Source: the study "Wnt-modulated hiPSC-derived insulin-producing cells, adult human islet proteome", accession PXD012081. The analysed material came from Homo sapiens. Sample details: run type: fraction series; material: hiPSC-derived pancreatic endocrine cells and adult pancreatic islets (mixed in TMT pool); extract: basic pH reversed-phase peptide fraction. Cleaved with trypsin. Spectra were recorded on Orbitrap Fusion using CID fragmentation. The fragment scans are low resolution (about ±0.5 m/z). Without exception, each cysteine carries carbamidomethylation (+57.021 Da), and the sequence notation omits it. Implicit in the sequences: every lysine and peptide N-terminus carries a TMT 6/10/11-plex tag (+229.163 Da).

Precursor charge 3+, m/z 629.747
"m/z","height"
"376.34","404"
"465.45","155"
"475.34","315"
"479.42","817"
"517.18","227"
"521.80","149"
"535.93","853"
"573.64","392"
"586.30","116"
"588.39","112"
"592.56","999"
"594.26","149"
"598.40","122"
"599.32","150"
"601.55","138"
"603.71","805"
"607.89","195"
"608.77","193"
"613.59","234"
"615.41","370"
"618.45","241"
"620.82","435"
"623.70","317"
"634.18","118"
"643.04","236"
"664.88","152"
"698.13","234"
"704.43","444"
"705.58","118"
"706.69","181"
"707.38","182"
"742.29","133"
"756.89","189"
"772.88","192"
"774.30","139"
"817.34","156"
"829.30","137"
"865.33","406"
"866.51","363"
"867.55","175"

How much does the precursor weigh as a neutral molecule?
By the relation M = (m/z − 1.00728) × 3, M is 1886.219 Da.

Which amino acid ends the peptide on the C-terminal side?
Residue: lysine (K).

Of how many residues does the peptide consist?
The peptide is 10 residues long.

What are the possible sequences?
KIQEILTQVK (confident)

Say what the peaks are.
mz,ion
376.34,y1
475.34,y2
479.42,b4(2+)
535.93,b5(2+)
592.56,b6(2+)
594.26,y8(2+)
603.71,y3
634.18,b7-18(2+)
643.04,b7(2+)
698.13,b8-18(2+)
704.43,y4
705.58,y4 iso1
707.38,b8(2+)
756.89,b9(2+)

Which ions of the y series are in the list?
y1, y2, y3, y4 and y8.

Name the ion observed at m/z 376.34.
That peak, m/z 376.34, is y1: the last residue (K), charge 1+.

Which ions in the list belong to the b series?
b4, b5, b6, b7, b8 and b9.